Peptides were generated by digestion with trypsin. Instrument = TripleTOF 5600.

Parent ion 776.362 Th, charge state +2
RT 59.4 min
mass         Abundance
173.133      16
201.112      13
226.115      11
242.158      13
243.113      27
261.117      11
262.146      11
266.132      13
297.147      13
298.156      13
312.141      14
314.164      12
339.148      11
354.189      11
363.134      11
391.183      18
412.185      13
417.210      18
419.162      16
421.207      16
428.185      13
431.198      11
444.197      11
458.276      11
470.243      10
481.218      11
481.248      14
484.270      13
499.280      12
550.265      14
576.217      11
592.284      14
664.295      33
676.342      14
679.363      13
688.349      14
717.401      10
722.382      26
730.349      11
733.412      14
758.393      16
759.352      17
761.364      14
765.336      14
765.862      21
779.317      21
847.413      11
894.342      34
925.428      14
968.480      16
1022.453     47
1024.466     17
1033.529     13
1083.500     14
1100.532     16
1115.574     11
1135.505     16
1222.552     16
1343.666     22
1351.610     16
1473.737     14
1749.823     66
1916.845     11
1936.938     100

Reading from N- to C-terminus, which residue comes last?
That is arginine (R).

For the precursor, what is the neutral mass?
In daltons, 1550.709, from (m/z − 1.00728) × 2.

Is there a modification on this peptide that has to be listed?
The answer is no.

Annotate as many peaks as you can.
262.146 y2
664.295 y6
779.317 y7
894.342 y8
1022.453 y9
1135.505 y10
1222.552 y11
1351.610 y12
576.217 y5-NH3

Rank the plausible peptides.
SLESLKDDASDESR
Certainty: 99%

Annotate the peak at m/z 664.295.
m/z 664.295, ion y6, the last 6 residues (ASDESR), charge 1+.

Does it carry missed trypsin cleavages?
1 missed, following K6.